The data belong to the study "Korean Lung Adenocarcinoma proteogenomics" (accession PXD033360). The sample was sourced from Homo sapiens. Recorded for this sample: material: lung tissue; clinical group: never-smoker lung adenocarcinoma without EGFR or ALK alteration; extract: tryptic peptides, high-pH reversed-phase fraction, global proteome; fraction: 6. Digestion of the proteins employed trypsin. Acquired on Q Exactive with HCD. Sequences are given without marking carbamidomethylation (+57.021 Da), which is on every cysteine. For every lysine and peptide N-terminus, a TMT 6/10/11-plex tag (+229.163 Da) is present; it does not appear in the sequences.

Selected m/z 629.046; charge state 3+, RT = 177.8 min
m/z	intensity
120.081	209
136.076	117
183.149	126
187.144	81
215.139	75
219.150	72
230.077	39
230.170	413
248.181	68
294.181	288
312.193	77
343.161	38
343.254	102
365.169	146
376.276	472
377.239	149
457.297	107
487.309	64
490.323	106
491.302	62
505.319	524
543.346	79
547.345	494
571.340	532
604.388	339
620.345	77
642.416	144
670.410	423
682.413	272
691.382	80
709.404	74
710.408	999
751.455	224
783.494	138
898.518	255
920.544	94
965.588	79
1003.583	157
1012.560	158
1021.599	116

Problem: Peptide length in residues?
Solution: Length: 12 residues.

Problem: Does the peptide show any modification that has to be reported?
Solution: Nope.

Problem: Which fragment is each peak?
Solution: 376.276 y1+, 505.319 y2+, 604.388 y3+, 751.455 y4+, 965.588 y6+, 377.239 b1+, 490.323 b2+, 547.345 b3+, 710.408 b4+, 920.544 b6+, 1021.599 b7+, 487.309 y2-H2O+, 294.181 y3-NH3++, 1003.583 b7-H2O+, 682.413 a4+, 187.144 internal IT-CO, 215.139 internal IT, 312.193 internal PIT, 120.081 imm. F, 136.076 imm. Y, 230.170 whole tag

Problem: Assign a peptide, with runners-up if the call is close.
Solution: FIGYPITLFVEK
Confidence: firm, 99%

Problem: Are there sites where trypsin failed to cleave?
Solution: Zero missed sites.

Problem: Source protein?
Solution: Putative heat shock protein HSP 90-alpha A5 (HSP90AA5P, Q58FG0), residues 43 to 54; it is shared, with other genes numbering 1.

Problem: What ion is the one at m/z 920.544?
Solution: Peak at m/z 920.544, assigned b6+: the first 6 residues (FIGYPI), charge 1+.

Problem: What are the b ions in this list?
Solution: b1, b2, b3, b4, b6 and b7.